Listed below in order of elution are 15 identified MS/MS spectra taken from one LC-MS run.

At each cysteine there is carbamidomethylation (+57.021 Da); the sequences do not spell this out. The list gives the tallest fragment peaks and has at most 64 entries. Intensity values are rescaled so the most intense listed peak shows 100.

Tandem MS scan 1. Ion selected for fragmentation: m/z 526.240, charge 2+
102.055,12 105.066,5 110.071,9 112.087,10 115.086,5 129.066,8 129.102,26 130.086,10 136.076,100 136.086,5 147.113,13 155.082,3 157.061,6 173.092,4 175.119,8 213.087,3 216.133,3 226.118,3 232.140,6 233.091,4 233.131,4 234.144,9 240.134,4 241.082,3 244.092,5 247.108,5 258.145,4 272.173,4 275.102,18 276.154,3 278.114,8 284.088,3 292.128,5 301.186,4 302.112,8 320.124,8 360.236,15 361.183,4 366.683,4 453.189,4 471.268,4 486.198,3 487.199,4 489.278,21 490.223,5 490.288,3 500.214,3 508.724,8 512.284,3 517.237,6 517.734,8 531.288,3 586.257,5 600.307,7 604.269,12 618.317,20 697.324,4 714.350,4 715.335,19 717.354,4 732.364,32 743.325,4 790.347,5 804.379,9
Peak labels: 175.12 y1, 232.14 y2, 361.18 y3, 517.24 b5, 604.27 b6, 500.21 b5-17, 586.26 b6-18, 517.73 parent-17^2, 102.06 imm E, 112.09 imm R-17
Top hit: REGSSSSEGR (probable, 90%)
Calculated mass: 1050.4690 Da | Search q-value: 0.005 | Source protein: Splicing factor, arginine/serine-rich 19 (SCAF1, Q9H7N4)

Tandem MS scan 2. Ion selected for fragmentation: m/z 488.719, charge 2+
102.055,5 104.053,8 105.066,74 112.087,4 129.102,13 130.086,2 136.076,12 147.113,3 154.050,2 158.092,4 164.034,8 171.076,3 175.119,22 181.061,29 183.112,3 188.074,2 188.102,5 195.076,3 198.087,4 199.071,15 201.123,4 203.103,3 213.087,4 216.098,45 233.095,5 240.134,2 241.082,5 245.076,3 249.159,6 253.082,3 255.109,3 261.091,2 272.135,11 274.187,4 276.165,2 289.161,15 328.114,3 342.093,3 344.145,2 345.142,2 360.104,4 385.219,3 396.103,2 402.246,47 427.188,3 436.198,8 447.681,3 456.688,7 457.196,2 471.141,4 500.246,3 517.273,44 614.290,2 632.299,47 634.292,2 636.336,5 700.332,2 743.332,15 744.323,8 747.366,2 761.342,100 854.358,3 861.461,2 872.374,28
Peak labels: 175.12 y1, 289.16 y2, 402.25 y3, 517.27 y4, 632.30 y5, 761.34 y6, 216.10 b2, 345.14 b3, 158.09 y1-17, 272.14 y2-17, 385.22 y3-17, 500.25 y4-17, 614.29 y5-18, 743.33 y6-18, 872.37 y7-17, 436.20 y7-18^2, 198.09 b2-18, 199.07 b2-17, 328.11 b3-17, 188.10 a2, 245.08 internal ED, 342.09 internal EDD-18, 344.15 internal DDL, 360.10 internal EDD, 102.06 imm E, 112.09 imm R-17
Top hit: SQEDDLNR (confident, 99%)
Calculated mass: 975.4258 Da | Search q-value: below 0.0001 | Source protein: Epidermal growth factor receptor substrate 15-like 1 (EPS15L1, Q9UBC2)

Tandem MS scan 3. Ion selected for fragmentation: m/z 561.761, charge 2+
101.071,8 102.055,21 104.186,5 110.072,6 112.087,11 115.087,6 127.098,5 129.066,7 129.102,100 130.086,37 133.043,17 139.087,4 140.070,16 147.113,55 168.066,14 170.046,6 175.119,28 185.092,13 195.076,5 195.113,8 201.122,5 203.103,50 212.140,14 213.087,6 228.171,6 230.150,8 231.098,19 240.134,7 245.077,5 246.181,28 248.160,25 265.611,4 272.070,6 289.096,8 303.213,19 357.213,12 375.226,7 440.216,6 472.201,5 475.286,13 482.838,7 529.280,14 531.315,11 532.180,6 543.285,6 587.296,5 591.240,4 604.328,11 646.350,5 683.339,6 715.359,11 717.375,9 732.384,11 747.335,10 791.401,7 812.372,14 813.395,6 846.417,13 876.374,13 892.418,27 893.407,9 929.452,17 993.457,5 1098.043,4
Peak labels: 147.11 y1, 248.16 y2, 475.29 y4, 604.33 y5, 732.38 y6, 892.42 y7, 231.10 b2, 129.10 y1-18, 130.09 y1-17, 230.15 y2-18, 587.30 y5-17, 715.36 y6-17, 213.09 b2-18, 203.10 a2, 532.18 internal CQEN, 101.07 imm Q, 102.06 imm E, 133.04 imm C(cam)
Top hit: TECQENITK (confident, 99%)
Calculated mass: 1121.5023 Da | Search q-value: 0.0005 | Source protein: ATPase PAAT (PAAT, Q9H8K7)

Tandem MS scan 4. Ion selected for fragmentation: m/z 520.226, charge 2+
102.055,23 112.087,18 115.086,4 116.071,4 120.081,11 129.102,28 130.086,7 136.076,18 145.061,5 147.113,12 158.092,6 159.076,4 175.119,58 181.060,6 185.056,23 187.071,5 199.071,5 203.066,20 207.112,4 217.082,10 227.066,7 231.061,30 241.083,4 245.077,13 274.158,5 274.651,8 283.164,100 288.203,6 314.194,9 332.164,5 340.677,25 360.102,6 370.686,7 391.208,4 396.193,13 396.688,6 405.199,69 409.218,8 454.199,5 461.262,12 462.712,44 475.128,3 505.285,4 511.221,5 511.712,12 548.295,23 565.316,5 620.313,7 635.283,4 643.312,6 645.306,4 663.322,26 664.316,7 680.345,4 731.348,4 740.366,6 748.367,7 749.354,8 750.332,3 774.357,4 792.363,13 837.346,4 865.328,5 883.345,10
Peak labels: 175.12 y1, 565.32 y4, 283.16 y4^2, 680.35 y5, 340.68 y5^2, 405.20 y6^2, 462.71 y7^2, 231.06 b2, 360.10 b3, 475.13 b4, 865.33 b7, 158.09 y1-17, 314.19 y2-17, 461.26 y3-17, 548.30 y4-17, 274.16 y4-18^2, 274.65 y4-17^2, 663.32 y5-17, 332.16 y5-17^2, 792.36 y6-17, 396.19 y6-18^2, 396.69 y6-17^2, 454.20 y7-17^2, 203.07 a2, 511.22 parent-18^2, 511.71 parent-17^2, 217.08 internal DE-28, 227.07 internal DE-18, 245.08 internal DE, 391.21 internal SFR, 102.06 imm E, 112.09 imm R-17, 120.08 imm F
Top hit: DDEDSFRR (probable, 95%)
Calculated mass: 1038.4367 Da | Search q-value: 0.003 | Source protein: 5'-3' exoribonuclease 2 (XRN2, Q9H0D6)

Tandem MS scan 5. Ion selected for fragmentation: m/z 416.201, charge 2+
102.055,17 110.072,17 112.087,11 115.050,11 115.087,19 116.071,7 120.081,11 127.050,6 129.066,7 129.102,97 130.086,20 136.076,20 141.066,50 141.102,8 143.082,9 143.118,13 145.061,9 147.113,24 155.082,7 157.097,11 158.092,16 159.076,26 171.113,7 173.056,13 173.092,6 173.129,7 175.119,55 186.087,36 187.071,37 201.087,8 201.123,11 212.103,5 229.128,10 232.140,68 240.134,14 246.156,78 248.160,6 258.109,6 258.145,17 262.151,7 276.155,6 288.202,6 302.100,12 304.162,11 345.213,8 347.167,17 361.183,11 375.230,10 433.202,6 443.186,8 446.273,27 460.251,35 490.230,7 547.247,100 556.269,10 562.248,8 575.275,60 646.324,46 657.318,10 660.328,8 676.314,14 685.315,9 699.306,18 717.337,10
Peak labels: 175.12 y1, 232.14 y2, 347.17 y3, 460.25 y4, 575.28 y5, 115.05 b2, 186.09 b3, 158.09 a3, 258.11 internal AAD, 112.09 imm R-17
Top hit: GGAADLDGR (confident, 99%)
Calculated mass: 830.3882 Da | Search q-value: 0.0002 | Source protein: InaD-like protein (PATJ, Q8NI35)

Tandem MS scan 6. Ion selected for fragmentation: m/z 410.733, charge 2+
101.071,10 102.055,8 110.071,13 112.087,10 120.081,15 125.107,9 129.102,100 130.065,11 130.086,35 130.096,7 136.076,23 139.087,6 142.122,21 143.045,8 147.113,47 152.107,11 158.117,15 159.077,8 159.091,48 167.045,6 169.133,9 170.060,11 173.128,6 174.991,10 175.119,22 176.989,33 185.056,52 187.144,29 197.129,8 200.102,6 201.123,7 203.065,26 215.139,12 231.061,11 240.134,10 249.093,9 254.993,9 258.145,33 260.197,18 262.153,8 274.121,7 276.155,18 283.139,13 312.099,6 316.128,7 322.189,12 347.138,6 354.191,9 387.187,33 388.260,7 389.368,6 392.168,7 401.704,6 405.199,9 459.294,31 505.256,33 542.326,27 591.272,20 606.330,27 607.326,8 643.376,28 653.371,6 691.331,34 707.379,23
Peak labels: 147.11 y1, 260.20 y2, 388.26 y3, 459.29 y4, 606.33 y5, 707.38 y6, 354.19 y6^2, 215.14 b2, 129.10 y1-18, 130.09 y1-17, 542.33 y5-64, 643.38 y6-64, 197.13 b2-18, 187.14 a2, 347.14 internal M[Oxidation]AQ, 101.07 imm Q
Top hit: LTM[Oxidation]AQLK (confident, 99%)
Calculated mass: 819.4524 Da | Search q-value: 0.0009 | Source protein: Signal recognition particle subunit SRP72 (SRP72, O76094)

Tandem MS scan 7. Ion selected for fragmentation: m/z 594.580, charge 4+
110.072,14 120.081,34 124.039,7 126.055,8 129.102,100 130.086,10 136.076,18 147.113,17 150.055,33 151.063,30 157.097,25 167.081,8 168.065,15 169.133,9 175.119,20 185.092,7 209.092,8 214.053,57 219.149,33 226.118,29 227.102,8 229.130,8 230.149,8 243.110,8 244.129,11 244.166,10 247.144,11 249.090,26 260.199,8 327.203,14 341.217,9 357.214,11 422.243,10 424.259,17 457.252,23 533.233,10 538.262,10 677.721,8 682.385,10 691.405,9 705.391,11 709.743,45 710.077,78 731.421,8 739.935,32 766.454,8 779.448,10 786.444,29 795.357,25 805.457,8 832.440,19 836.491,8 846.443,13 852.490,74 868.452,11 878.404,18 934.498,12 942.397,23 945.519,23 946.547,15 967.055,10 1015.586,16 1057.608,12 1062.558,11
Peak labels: 175.12 y1, 457.25 y4, 229.13 y4^2, 766.45 y7, 1057.61 y10, 691.41 y13^2, 739.94 y14^2, 852.49 y16^2, 967.06 y18^2, 1015.59 y19^2, 709.74 y20^3, 249.09 b2, 731.42 y14-17^2, 185.09 b2-64, 705.39 b7-64, 327.20 internal PTK, 710.08 y20^3 isotope
Top hit: TM[Oxidation]PPTKPQPPARPPPPVLPANR (probable, 90%)
Calculated mass: 2374.2944 Da | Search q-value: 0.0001 | Source protein: Programmed cell death 6-interacting protein (PDCD6IP, Q8WUM4)

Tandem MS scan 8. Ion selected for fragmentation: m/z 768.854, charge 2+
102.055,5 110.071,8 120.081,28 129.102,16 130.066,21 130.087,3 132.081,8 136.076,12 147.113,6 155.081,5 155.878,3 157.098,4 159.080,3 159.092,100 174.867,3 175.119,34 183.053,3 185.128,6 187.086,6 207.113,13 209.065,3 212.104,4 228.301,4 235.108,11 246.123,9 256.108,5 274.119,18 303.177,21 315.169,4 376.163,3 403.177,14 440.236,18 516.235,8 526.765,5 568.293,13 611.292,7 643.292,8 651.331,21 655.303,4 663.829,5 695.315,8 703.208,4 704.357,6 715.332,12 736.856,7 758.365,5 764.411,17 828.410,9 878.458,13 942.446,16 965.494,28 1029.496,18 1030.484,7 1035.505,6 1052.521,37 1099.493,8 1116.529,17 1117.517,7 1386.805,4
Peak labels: 175.12 y1, 303.18 y2, 440.24 y3, 568.29 y4, 715.33 y5, 828.41 y6, 942.45 y7, 1029.50 y8, 1116.53 y9, 695.32 y11^2, 235.11 b2, 651.33 y5-64, 764.41 y6-64, 878.46 y7-64, 965.49 y8-64, 1052.52 y9-64, 1099.49 y9-17, 643.29 y10-17^2, 403.18 b3-18, 207.11 a2, 736.86 parent-64^2, 246.12 internal SW-28, 256.11 internal SW-18, 274.12 internal SW, 110.07 imm H, 120.08 imm F, 159.09 imm W
Top hit: FSWSSNLM[Oxidation]QHQR (confident, 99%)
Calculated mass: 1535.6939 Da | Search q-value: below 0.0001 | Source protein: Zinc finger protein 787 (ZNF787, Q6DD87)

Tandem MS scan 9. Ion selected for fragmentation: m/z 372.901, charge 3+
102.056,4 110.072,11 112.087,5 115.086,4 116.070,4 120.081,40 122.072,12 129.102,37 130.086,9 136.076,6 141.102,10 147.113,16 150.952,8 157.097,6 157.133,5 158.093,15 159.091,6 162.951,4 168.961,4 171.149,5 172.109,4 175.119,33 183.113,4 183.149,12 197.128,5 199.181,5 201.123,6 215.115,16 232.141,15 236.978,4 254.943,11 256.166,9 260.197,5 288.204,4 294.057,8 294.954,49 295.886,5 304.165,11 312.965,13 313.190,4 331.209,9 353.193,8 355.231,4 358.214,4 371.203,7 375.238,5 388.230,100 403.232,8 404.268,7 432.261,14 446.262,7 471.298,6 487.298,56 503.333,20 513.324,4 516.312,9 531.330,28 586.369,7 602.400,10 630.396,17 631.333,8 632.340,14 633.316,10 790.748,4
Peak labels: 175.12 y1, 232.14 y2, 331.21 y3, 388.23 y4, 487.30 y5, 586.37 y6, 432.26 b4, 531.33 b5, 630.40 b6, 158.09 y1-17, 215.12 y2-17, 371.20 y4-17, 513.32 b5-18, 404.27 a4, 503.33 a5, 602.40 a6, 129.10 internal GV-28, 157.10 internal GV, 256.17 internal GVV, 304.17 internal FGV, 403.23 internal FGVV, 112.09 imm R-17, 120.08 imm F
Top hit: KFGVVVVGVGR (confident, 99%)
Calculated mass: 1115.6815 Da | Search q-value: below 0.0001 | Source protein: Biliverdin reductase A (BLVRA, P53004)

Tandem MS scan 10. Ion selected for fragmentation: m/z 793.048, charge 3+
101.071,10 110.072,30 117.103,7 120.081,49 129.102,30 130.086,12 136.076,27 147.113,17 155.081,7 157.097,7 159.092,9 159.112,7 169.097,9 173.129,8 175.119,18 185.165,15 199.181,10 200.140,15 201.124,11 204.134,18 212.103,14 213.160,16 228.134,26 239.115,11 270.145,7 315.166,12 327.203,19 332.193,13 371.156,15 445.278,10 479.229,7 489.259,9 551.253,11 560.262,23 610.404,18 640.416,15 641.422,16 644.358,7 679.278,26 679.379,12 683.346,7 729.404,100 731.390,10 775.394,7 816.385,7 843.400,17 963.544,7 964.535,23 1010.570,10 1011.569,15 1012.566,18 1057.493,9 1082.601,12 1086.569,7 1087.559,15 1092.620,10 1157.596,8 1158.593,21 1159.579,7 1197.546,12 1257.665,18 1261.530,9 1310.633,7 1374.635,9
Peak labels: 147.11 y1, 204.13 y2, 332.19 y3, 445.28 y4, 679.38 y6, 816.39 y16^2, 239.12 b2, 489.26 b4, 560.26 b12^2, 129.10 y1-18, 130.09 y1-17, 315.17 y3-17, 551.25 b12-18^2, 101.07 imm Q, 110.07 imm H, 120.08 imm F
Top hit: HTIHIGSGGGSDM[Oxidation]FGDISFLQGK (probable, 90%)
Calculated mass: 2376.1168 Da | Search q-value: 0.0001 | Source protein: Cdc42 effector protein 2 (CDC42EP2, O14613)

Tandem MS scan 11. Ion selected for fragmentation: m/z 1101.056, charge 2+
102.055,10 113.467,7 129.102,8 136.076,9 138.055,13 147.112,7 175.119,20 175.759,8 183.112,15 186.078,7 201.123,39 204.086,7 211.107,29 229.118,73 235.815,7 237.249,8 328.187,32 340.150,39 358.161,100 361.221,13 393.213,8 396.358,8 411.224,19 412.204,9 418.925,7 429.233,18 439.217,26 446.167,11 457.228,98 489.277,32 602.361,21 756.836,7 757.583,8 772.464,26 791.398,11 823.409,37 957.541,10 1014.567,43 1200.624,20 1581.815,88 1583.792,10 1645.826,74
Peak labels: 175.12 y1, 361.22 y3, 489.28 y5, 602.36 y6, 772.46 y8, 957.54 y10, 1014.57 y11, 1645.83 y16, 823.41 y16^2, 229.12 b2, 358.16 b3, 457.23 b4, 1581.82 y16-64, 211.11 b2-18, 340.15 b3-18, 439.22 b4-18, 102.06 a1, 201.12 a2, 429.23 a4, 328.19 internal VEV, 446.17 internal PSNM[Oxidation]
Top hit: EVEVVPSNM[Oxidation]WGGQGLLGASVR (confident, 99%)
Calculated mass: 2200.0947 Da | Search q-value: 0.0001 | Source protein: Golgi reassembly-stacking protein 1 (GORASP1, Q9BQQ3)

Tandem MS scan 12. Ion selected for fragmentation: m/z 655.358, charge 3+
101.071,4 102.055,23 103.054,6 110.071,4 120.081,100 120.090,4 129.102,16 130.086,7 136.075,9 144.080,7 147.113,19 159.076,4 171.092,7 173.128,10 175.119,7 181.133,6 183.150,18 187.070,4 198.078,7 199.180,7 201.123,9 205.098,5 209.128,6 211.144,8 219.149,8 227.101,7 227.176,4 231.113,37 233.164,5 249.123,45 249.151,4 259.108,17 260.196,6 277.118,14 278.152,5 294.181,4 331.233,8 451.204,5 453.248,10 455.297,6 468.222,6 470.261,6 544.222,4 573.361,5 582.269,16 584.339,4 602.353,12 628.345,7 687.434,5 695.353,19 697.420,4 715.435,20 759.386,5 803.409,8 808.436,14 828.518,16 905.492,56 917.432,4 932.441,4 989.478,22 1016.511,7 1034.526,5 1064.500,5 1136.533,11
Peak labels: 147.11 y1, 260.20 y2, 331.23 y3, 573.36 y5, 803.41 y7, 932.44 y8, 989.48 y9, 1136.53 y10, 602.35 b6, 715.44 b7, 828.52 b8, 129.10 y1-18, 130.09 y1-17, 759.39 y14-17^2, 584.34 b6-18, 697.42 b7-18, 687.43 a7, 102.06 imm E, 120.08 imm F
Top hit: KSTITALLFGEDDLEALK (confident, 99%)
Calculated mass: 1963.0514 Da | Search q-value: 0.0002 | Source protein: Small G protein signaling modulator 3 (SGSM3, Q96HU1)

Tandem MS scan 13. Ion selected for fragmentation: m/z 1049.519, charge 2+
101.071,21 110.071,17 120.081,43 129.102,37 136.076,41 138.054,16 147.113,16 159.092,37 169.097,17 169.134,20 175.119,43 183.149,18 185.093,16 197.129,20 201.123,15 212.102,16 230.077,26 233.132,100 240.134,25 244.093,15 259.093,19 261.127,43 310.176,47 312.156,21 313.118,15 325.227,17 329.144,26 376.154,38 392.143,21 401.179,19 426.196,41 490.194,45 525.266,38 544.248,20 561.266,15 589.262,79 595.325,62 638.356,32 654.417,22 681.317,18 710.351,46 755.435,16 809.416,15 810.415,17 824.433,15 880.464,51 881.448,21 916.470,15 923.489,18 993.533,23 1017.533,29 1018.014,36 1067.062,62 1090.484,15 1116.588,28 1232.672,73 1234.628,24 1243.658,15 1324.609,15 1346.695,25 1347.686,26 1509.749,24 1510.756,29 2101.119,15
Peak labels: 147.11 y1, 310.18 y2, 595.33 y4, 710.35 y5, 809.42 y6, 880.46 y7, 993.53 y8, 1232.67 y11, 1346.70 y12, 1509.75 y13, 261.13 b2, 376.15 b3, 490.19 b4, 589.26 b5, 129.10 y1-18, 197.13 b2-64, 312.16 b3-64, 426.20 b4-64, 525.27 b5-64, 233.13 a2, 169.10 internal PA, 212.10 internal NP, 230.08 internal DN, 240.13 internal PAA, 329.14 internal DNV, 401.18 internal VDW, 136.08 imm Y, 159.09 imm W, 1510.76 y13 isotope
Top hit: M[Oxidation]IDNVYNPAAIAVDWVYK (confident, 99%)
Calculated mass: 2097.0241 Da | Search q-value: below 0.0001 | Source protein: Very low-density lipoprotein receptor (VLDLR, P98155)

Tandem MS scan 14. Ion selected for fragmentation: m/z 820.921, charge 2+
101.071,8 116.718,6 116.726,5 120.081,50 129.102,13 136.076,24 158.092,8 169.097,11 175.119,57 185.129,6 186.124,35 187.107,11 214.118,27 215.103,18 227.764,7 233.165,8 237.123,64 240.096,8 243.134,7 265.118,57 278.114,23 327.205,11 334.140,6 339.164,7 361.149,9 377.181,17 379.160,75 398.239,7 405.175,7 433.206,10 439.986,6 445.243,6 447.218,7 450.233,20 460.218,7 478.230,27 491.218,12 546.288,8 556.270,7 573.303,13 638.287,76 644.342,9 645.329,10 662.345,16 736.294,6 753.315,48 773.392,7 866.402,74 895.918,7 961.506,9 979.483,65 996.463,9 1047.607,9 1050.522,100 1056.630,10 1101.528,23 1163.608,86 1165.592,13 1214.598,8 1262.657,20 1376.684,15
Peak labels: 175.12 y1, 377.18 y3, 491.22 y4, 638.29 y5, 753.32 y6, 866.40 y7, 979.48 y8, 1050.52 y9, 1163.61 y10, 265.12 b2, 379.16 b3, 478.23 b4, 662.35 b6, 158.09 y1-17, 736.29 y6-17, 361.15 b3-18, 460.22 b4-18, 573.30 b5-18, 644.34 b6-18, 645.33 b6-17, 237.12 a2, 450.23 a4, 185.13 internal LA, 186.12 internal NV-28, 214.12 internal NV, 278.11 internal YN, 327.21 internal NVL, 398.24 internal NVLA, 120.08 imm F, 136.08 imm Y
Top hit: TYNVLAILDFNSDR (confident, 99%)
Calculated mass: 1639.8206 Da | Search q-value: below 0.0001 | Source protein: Phospholipid-transporting ATPase IC (ATP8B1, O43520)

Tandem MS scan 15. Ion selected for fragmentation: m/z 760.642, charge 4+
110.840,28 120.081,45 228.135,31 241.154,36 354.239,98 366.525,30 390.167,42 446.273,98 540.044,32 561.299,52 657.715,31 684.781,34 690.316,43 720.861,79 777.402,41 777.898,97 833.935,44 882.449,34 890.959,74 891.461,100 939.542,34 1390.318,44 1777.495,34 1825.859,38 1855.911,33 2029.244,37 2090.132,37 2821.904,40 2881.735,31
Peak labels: 446.27 y4, 561.30 y5, 939.54 y8, 720.86 y12^2, 777.40 y13^2, 833.94 y14^2, 890.96 y15^2, 690.32 b6, 882.45 y15-17^2, 891.46 y15^2 isotope
Top hit: NSVM[Oxidation]ELIANGTLNILEEENHIKDALSR (probable, 90%)
Calculated mass: 3038.5343 Da | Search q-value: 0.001 | Source protein: Exportin-5 (XPO5, Q9HAV4)

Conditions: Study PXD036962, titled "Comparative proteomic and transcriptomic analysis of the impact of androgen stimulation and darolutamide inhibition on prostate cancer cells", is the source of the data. The sample material stems from Homo sapiens. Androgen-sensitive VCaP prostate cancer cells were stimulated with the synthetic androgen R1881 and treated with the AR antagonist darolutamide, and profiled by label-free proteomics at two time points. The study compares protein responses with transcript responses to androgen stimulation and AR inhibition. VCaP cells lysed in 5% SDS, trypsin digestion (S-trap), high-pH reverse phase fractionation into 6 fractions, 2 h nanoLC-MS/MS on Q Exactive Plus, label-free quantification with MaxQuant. Sample details: strain: VCaP; material: prostate cancer cell line. Proteolytic enzyme: trypsin. Fragmentation by HCD; spectra measured on Q Exactive Plus.